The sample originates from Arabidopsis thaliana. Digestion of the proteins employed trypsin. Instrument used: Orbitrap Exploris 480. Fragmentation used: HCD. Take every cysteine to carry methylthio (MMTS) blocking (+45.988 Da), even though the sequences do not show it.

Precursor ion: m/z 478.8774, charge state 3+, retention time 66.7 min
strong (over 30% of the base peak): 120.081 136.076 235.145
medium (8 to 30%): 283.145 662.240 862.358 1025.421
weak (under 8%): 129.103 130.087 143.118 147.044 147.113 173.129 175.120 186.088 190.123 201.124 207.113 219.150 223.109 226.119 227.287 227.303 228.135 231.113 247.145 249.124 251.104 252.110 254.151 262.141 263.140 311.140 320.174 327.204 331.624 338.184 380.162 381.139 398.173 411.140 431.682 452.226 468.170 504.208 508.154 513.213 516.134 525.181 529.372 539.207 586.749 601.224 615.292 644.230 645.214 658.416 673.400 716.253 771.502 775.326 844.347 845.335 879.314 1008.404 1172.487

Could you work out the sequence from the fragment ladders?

Given a precursor m/z of 478.8774 and a charge of 3+, the neutral mass equals 1433.610 Da.

y ladder, read from the C-terminal end, beginning with water plus a proton (19.018):
y1 147.113: +128.095 = K
y2 262.141: +115.028 = D
y3 411.140: +148.999 = C(+45.99)
y4 525.181: +114.041 = N
y5 662.240: +137.059 = H
y6 775.326: +113.086 = L/I
y7 862.358: +87.032 = S
y8 1025.421: +163.063 = Y
y9 1172.487: +147.066 = F
End of the y ladder to MH+: 262.13 = a gap (could be V + Y, in either order)

Reading, N- to C-terminus: [262.13 Da]FYSLHNCDK (unresolved stretches are given as masses). Read L as L or I.

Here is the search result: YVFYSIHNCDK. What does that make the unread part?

262.13 Da is YV, whose residues add up to 262.132.
Total: 1433.611 Da calculated, 1433.610 Da from the precursor.

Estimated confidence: 99%
Identified fragments:
Y immonium: 136.076
F immonium: 120.081
a2: 235.145
y7: 862.358
FY-CO internal: 283.145
y5: 662.240
y8: 1025.421
y4: 525.181
y1-H2O: 129.103
VF-CO internal: 219.150
y1: 147.113
y8++: 513.213
y6: 775.326
FY internal: 311.140
y1-NH3: 130.087
HN internal: 252.110
b2: 263.140
y7++: 431.682
FYS-H2O internal: 380.162
HNCD internal: 516.134
SIH internal: 338.184
VF internal: 247.145
FYS internal: 398.173
y5++: 331.624
y9++: 586.749
SIHN internal: 452.226
SI-CO internal: 173.129
y5-NH3: 645.214
y4-NH3: 508.154
YS internal: 251.104
y7-NH3: 845.335
YS-CO internal: 223.109
y2: 262.141
y8-H2O++: 504.208
SI internal: 201.124
y3: 411.140
y8-NH3: 1008.404
y5-H2O: 644.230
y9: 1172.487
y7-H2O: 844.347
SIH-H2O internal: 320.174